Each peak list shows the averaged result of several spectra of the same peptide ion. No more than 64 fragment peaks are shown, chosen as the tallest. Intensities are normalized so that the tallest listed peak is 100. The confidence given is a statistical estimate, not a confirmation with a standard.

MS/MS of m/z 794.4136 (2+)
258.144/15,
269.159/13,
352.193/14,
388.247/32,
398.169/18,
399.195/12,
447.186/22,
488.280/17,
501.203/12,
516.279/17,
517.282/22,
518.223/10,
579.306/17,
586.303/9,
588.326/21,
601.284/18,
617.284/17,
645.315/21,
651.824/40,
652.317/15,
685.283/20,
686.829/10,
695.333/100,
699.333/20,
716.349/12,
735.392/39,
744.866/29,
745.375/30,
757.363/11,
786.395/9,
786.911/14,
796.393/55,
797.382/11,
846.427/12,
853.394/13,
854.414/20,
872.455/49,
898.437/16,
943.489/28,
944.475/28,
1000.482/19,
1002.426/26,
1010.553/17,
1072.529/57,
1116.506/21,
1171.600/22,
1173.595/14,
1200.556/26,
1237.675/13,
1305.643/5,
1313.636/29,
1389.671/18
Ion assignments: y3 +LQK at 388.247 | y4 +E at 517.282 | y5 +A at 588.326 | y6 +F at 735.392 | y7 +H at 872.455 | y8 +A at 943.489 | y9 +E at 1072.529 | y10 +V at 1171.600 | y10 2+ at 586.303 | y11 2+ +M at 651.824 | y12 +S at 1389.671 | y12 2+ at 695.333 | y13 2+ +V at 744.866 | b5 at 516.279 | b6 +E at 645.315 | b7 +A at 716.349 | b8 +H at 853.394 | b9 +F at 1000.482 | b11 +AE at 1200.556 | b12 +L at 1313.636 | y2-NH3 at 258.144 | y12-NH3 2+ at 686.829 | b4-H2O at 399.195 | a5 at 488.280 | internal SMVE at 447.186 | y11 2+ isotope at 652.317 | y13 2+ isotope at 745.375
Peptide call: VVSMVEAHFAELQK
Match confidence: almost certain
Mods: none | Theoretical neutral mass: 1586.8127 Da

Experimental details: The sample derives from Zea mays. Note that fragmentation was by CID.